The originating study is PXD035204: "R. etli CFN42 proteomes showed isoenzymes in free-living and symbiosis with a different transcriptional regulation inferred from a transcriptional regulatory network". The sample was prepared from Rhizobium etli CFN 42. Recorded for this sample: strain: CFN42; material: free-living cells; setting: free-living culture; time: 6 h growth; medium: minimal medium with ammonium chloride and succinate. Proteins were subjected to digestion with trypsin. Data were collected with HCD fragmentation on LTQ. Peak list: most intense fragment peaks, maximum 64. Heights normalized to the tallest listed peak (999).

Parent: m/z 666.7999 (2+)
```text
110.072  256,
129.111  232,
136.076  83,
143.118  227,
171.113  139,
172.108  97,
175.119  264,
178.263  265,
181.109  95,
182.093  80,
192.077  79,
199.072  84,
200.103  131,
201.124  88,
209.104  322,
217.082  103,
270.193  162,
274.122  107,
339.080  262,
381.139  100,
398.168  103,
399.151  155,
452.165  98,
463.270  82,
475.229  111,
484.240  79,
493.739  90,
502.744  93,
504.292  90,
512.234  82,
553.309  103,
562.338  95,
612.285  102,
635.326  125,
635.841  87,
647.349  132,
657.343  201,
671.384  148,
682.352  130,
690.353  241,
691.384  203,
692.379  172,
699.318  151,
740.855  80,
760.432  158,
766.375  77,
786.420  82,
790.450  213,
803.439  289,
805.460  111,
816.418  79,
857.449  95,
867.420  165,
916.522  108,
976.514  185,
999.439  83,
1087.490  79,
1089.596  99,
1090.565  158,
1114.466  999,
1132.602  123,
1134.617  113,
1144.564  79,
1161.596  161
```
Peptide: RLPADESDDDLS
Posterior probability: 90%
PTMs: none; Calculated monoisotopic mass: 1331.5841 Da; Precursor mass error: +0.9 ppm; Backbone bonds with an ion: 5 of 11; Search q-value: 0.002; Protein match: tRNA pseudouridine synthase A (truA, Q2KD49); Residues: 256-267; Protein's organism: Rhizobium etli; Observed mass: 1331.585 Da; Residues whose order the peaks leave open: R1-L2, P3-D5, S7-D9, L11-S12
Marked peaks:
```text
110.072  256 [?],
129.111  232 [?],
136.076  83 [?],
143.118  227 [?],
171.113  139 [?],
172.108  97 [?],
175.119  264 [?],
178.263  265 [?],
181.109  95 [?],
182.093  80 [?],
192.077  79 [?],
199.072  84 [?],
200.103  131 [?],
201.124  88 [y2-H2O],
209.104  322 [?],
217.082  103 [?],
270.193  162 [b2],
274.122  107 [?],
339.080  262 [?],
381.139  100 [?],
398.168  103 [?],
399.151  155 [?],
452.165  98 [?],
463.270  82 [?],
475.229  111 [?],
484.240  79 [?],
493.739  90 [?],
502.744  93 [?],
504.292  90 [?],
512.234  82 [?],
553.309  103 [b5],
562.338  95 [?],
612.285  102 [?],
635.326  125 [?],
635.841  87 [?],
647.349  132 [?],
657.343  201 [?],
671.384  148 [?],
682.352  130 [b6],
690.353  241 [?],
691.384  203 [?],
692.379  172 [?],
699.318  151 [?],
740.855  80 [?],
760.432  158 [?],
766.375  77 [?],
786.420  82 [?],
790.450  213 [?],
803.439  289 [?],
805.460  111 [?],
816.418  79 [?],
857.449  95 [?],
867.420  165 [?],
916.522  108 [?],
976.514  185 [?],
999.439  83 [b9],
1087.490  79 [?],
1089.596  99 [?],
1090.565  158 [?],
1114.466  999 [b10],
1132.602  123 [?],
1134.617  113 [?],
1144.564  79 [?],
1161.596  161 [?]
```